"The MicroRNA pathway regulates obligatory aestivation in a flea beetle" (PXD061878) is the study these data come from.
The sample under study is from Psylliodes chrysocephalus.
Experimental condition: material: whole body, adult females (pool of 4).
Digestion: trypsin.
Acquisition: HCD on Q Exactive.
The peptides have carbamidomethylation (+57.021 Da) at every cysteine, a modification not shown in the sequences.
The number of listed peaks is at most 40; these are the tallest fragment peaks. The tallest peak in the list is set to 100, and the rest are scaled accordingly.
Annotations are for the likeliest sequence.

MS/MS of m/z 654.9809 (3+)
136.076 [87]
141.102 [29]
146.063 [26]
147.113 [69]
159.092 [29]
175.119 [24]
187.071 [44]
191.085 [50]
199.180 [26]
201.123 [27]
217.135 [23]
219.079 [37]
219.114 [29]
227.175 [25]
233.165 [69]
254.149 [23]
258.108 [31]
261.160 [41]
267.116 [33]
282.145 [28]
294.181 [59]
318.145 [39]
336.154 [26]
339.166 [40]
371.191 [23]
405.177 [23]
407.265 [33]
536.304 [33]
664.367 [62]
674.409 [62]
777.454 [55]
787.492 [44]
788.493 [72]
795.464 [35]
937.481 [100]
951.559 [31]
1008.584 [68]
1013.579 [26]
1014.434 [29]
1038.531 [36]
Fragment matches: {"147.11": "y(1)", "294.18": "y(2)", "407.27": "y(3)", "536.30": "y(4)", "664.37": "y(5)", "777.45": "y(6)", "937.48": "y(7)", "1038.53": "y(8)", "219.08": "b(2)", "191.09": "a(2)", "318.15": "internal STF-H2O", "336.15": "internal STF", "371.19": "internal IQE"}
Top candidate: MSSTFIGNSTCIQELFK (prob. 0.99)
Mods: only the fixed ones
Chemical formula: C85H135N21O28S2
Mass error: -0.9 ppm
Bond coverage: 9 of 16
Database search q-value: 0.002
From protein: Tubulin beta chain (PSYICH_LOCUS1934, A0A9P0G891)
Position in protein: 363-379
Species: Psylliodes chrysocephalus
Neutral mass: 1961.921 Da
Residues whose order the peaks leave open: M1-S2, S3-S9